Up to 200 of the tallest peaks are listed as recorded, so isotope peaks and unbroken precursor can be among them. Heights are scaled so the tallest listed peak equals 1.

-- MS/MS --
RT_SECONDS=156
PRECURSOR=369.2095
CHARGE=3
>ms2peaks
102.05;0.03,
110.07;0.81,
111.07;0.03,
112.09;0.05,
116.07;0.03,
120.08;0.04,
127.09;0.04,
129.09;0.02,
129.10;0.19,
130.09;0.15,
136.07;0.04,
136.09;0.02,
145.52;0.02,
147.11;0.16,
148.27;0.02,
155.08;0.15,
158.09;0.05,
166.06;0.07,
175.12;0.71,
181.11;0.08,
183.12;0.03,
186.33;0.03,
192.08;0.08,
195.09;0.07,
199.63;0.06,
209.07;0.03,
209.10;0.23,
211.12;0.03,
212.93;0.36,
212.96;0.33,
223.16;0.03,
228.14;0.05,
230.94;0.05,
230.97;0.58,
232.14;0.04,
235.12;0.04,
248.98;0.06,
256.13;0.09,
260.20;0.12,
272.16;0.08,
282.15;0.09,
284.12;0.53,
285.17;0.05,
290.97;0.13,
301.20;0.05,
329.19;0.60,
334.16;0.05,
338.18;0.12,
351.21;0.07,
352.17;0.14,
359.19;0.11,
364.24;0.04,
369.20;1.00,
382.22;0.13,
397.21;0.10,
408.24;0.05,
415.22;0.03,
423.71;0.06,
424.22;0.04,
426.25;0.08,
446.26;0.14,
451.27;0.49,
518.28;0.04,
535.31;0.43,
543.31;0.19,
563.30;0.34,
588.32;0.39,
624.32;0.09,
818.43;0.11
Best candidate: RATPHPGELK - very high
Modified residues: none; Error: +2.4 ppm; Explained intensity: 41%; Bond coverage: 8 of 9; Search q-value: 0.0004; Precursor neutral mass: 1104.607 Da; Order taken from the database: R1-A2
Peak annotations: 102.05: immonium E, 110.07: immonium H, 111.07: immonium H iso1, 112.09: immonium R-NH3, 129.10: y1-H2O, 130.09: y1-NH3, 147.11: y1, 211.12: b2-NH3, 228.14: b2, 260.20: y2, 272.16: y5^2, 282.15: b5^2, 284.12: PGE internal, 301.20: a3, 329.19: b3, 359.19: b7^2, 397.21: PGEL internal, 408.24: b4-H2O, 423.71: b8^2, 426.25: b4, 446.26: y4, 535.31: a5, 543.31: y5, 563.30: b5

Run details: Sample details: material: cells. Proteins were cut into peptides with trypsin. Data were collected on Orbitrap Fusion Lumos.